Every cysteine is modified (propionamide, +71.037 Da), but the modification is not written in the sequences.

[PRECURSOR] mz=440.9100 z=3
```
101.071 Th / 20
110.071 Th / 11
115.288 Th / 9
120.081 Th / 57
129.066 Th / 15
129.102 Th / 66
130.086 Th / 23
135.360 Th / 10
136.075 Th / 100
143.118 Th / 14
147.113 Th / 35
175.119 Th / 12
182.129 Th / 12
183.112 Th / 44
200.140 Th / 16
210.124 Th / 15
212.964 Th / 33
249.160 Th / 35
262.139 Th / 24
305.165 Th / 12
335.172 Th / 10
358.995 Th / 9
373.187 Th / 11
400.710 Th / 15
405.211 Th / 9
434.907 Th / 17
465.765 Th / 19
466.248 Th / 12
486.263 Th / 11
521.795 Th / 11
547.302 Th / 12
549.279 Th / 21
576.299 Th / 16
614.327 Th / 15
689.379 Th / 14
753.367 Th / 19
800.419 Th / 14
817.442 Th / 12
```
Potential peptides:
  QVYIQLAKDDK (very high)
Modified residues: none
Monoisotopic mass: 1319.7085 Da
Mass error: -0.3 ppm
Explained intensity: 56%
Bond coverage: 7 of 10
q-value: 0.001
Source protein: Transcription factor A, mitochondrial (TFAM, Q0II87)
Position in protein: 198-208
Measured neutral mass: 1319.708 Da
Fragment assignments: {"y1": 147.113, "y2": 262.139, "y5": 576.299, "y6": 689.379, "y7": 817.442, "y8^2+": 465.765, "y9^2+": 547.302, "y1-18": 129.102, "y1-17": 130.086, "y7-17": 800.419, "y7-17^2+": 400.710, "b2-18": 210.124, "b3-18": 373.187, "b5-18": 614.327, "a1": 101.071, "a2": 200.140, "prec-18^3+": 434.907, "int. YIQ": 405.211, "imm. Y": 136.075}

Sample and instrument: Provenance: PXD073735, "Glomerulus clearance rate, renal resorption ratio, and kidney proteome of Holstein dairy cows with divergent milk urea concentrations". This one is from Bos taurus. Sample details: strain: German Holstein; material: kidney cortex and medulla; medium: total mixed ration, 15% crude protein. Proteolysis: trypsin. Mass spectrometer: Q Exactive HF.